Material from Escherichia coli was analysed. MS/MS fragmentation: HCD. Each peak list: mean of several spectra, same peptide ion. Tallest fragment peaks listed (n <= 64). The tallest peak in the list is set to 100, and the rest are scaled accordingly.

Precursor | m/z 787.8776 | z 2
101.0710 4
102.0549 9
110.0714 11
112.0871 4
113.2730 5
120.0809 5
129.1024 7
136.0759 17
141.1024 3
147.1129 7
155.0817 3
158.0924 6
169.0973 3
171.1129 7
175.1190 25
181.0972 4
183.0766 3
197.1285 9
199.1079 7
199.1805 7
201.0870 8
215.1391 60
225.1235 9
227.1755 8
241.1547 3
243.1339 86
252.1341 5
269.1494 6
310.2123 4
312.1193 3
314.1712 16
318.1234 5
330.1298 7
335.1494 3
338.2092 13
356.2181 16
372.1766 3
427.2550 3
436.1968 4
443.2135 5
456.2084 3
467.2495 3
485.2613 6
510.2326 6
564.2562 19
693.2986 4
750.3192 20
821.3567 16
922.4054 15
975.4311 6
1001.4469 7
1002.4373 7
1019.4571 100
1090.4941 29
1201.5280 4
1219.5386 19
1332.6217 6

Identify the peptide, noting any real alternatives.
{"ELLEAPTAGEGATC(cam)R": "99%"}

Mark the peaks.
{"102.0549": "a1+", "112.0871": "Imm-R-NH3", "141.1024": "AP-CO internal", "158.0924": "y1-NH3+", "169.0973": "AP internal", "171.1129": "PT-CO internal", "175.1190": "y1+", "181.0972": "PT-H2O internal", "183.0766": "EA-H2O internal", "199.1079": "PT internal", "199.1805": "LL-CO internal", "201.0870": "EA internal", "215.1391": "a2+", "225.1235": "b2-H2O+", "227.1755": "LL internal", "243.1339": "b2+", "314.1712": "LEA internal", "318.1234": "y2-NH3+", "335.1494": "y2+", "338.2092": "b3-H2O+", "356.2181": "b3+", "427.2550": "LLEA internal", "436.1968": "y3+", "456.2084": "PTAGE internal", "467.2495": "b4-H2O+", "485.2613": "b4+", "510.2326": "y10++", "564.2562": "y5+", "693.2986": "y6+", "750.3192": "y7+", "821.3567": "y8+", "922.4054": "y9+", "1001.4469": "y10-H2O+", "1002.4373": "y10-NH3+", "1019.4571": "y10+", "1090.4941": "y11+", "1201.5280": "y12-H2O+", "1219.5386": "y12+", "1332.6217": "y13+"}

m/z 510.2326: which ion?
Ion y10++ is the peak at m/z 510.2326: the last 10 residues (PTAGEGATCR), charge 2+.

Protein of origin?
Quinolinate synthase (nadA, P11458), residues 278 to 292.